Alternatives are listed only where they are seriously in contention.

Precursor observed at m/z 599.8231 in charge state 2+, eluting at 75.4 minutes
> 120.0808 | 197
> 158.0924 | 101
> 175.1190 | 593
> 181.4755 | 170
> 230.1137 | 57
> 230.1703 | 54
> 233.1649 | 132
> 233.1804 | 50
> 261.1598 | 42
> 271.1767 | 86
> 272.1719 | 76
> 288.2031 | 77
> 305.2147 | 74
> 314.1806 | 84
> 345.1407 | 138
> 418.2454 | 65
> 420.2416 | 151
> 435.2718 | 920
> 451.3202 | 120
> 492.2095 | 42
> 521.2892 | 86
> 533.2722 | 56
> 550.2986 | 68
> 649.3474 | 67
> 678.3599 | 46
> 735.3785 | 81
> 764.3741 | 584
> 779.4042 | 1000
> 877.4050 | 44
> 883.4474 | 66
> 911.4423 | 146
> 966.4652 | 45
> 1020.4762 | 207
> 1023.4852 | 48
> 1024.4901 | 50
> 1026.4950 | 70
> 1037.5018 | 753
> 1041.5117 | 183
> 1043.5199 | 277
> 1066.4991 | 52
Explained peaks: 175.1190 [y_1], 288.2031 [y_2], 435.2718 [y_3], 550.2986 [y_4], 678.3599 [y_5], 779.4042 [y_6], 420.2416 [b_1], 521.2892 [b_2], 649.3474 [b_3], 764.3741 [b_4], 911.4423 [b_5], 158.0924 [y_1-NH3], 271.1767 [y_2-NH3], 418.2454 [y_3-NH3], 533.2722 [y_4-NH3], 883.4474 [a_5], 230.1137 [internal TQ], 233.1649 [internal FI-CO], 261.1598 [internal FI], 345.1407 [internal TQD], 492.2095 [internal TQDF], 120.0808 [imm. F], 305.2147 [intact tag]
Shortlist:
1. (+304.21)-DTQDFIR, firm
Modified residues: a TMTpro tag on the N-terminus
Molecular formula: C46[13C]7H84N12[15N]2O17
Precursor error: +0.2 ppm
Matched intensity: 67%
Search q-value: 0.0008

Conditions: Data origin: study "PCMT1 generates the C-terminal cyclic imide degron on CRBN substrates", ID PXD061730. Species in the dataset: Homo sapiens and Mus musculus. Urea lysis, reduction and alkylation, methanol-chloroform precipitation, Lys-C/trypsin digestion, TMTpro 16-plex labelling, high-pH reverse-phase fractionation into 20 pooled fractions, LC-MS/MS on an Orbitrap Eclipse. Experimental condition: run type: fraction series; material: hippocampus; tmt channels: wild type and Crbn knockout mice (4 each); fraction: 14. Enzyme: trypsin. Acquired on Orbitrap Eclipse with HCD.